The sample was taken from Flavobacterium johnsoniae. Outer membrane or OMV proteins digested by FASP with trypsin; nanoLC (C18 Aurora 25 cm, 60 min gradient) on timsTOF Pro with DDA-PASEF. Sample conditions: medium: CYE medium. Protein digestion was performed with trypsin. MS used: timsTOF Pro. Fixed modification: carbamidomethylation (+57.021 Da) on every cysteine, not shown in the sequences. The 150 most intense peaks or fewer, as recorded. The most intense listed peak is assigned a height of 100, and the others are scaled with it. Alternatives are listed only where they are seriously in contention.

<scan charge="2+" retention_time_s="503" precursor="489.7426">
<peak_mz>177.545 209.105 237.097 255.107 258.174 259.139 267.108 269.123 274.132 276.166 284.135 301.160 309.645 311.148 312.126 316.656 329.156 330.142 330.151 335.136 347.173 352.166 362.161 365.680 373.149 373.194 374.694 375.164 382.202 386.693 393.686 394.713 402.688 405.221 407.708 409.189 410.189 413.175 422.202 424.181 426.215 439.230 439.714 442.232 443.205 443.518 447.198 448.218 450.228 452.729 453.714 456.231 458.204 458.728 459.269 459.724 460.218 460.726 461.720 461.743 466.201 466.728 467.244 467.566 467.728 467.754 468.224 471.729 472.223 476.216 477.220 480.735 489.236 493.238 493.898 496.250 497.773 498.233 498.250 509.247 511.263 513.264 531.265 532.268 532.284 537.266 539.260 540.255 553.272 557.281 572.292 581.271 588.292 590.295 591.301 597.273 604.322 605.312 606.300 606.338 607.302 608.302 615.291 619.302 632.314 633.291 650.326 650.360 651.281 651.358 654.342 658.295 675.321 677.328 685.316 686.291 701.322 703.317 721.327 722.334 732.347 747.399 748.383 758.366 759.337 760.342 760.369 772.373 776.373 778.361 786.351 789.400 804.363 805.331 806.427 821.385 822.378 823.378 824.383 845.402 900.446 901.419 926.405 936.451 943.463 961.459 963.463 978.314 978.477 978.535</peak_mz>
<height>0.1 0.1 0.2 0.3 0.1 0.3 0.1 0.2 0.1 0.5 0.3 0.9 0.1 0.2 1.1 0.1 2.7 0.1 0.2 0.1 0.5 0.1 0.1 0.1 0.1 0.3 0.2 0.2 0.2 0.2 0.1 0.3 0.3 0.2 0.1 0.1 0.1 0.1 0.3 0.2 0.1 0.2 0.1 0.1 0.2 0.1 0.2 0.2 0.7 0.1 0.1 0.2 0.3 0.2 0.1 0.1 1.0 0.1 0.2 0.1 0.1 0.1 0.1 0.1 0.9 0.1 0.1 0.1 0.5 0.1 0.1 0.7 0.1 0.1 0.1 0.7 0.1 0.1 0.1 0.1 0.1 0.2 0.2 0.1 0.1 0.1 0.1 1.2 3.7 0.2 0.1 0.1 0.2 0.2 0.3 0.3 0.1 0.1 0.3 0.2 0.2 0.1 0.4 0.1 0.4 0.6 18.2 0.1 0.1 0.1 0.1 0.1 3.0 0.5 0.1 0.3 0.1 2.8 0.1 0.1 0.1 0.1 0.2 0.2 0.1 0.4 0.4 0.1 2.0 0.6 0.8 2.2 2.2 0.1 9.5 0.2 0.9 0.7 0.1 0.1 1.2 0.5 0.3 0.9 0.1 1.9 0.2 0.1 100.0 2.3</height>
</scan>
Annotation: 276.166 = y2 +TR | 439.230 = y3 +Y | 496.250 = y4 +G | 553.272 = y5 +G | 650.326 = y6 +P | 806.427 = y7 +R | 329.156 = b3 +GDR | 426.215 = b4 +P | 540.255 = b6 +GG | 703.317 = b7 +Y | 352.166 = b7 2+ | 804.363 = b8 +T | 402.688 = b8 2+ | 259.139 = y2-NH3 | 422.202 = y3-NH3 | 632.314 = y6-H2O | 789.400 = y7-NH3 | 394.713 = y7-H2O 2+ | 311.148 = b3-H2O | 312.126 = b3-NH3 | 466.201 = b5-NH3 | 686.291 = b7-NH3 | 786.351 = b8-H2O | 301.160 = a3 | 675.321 = a7 | 776.373 = a8 | 480.735 = p-H2O 2+ | 978.477 = p | 375.164 = int PGGY | 476.216 = int PGGYT
Assignment: GDRPGGYTR [near certain]
Modified residues: none
Calculated monoisotopic mass: 977.4679 Da
Mass error: +2.8 ppm
Intensity explained: 84%
Bond coverage: 7 of 8
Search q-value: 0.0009
Species: Flavobacterium johnsoniae
Neutral mass: 977.471 Da
Termini: one end was not made by the enzyme